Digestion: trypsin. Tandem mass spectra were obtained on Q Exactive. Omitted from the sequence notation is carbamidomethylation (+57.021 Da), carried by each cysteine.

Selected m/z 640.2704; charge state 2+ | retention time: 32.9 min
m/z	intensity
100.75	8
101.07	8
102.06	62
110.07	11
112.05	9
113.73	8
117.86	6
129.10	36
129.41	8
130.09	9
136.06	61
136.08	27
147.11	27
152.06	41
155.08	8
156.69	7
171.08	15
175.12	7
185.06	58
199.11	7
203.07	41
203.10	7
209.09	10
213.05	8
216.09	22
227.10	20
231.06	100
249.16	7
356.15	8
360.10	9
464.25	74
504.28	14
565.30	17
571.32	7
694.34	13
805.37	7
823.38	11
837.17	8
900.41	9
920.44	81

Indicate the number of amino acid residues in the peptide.
11 residues long.

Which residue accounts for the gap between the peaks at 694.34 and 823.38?
Measured gap 129.04 versus residue mass 129.04: a match to glutamate (E).

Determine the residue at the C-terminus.
K (lysine).

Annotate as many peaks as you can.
{"E immonium": 102.06, "y1-H2O": 129.10, "y1-NH3": 130.09, "Y immonium": 136.08, "y1": 147.11, "internal-PG": 155.08, "internal-TP": 199.11, "a2": 203.07, "internal-EP-H2O": 209.09, "b2-H2O": 213.05, "internal-EP": 227.10, "b2": 231.06, "internal-EPE": 356.15, "b3": 360.10, "y4": 464.25, "y5": 565.30, "y6": 694.34, "y7-H2O": 805.37, "y7": 823.38, "y8": 920.44}

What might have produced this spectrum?
  DDEPEETPGYK (99%)

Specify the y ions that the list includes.
y1, y4, y5, y6, y7 and y8.

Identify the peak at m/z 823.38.
You are looking at y7 at m/z 823.38, which corresponds to the last 7 residues (EETPGYK), charge 1+.

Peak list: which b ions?
b2 and b3.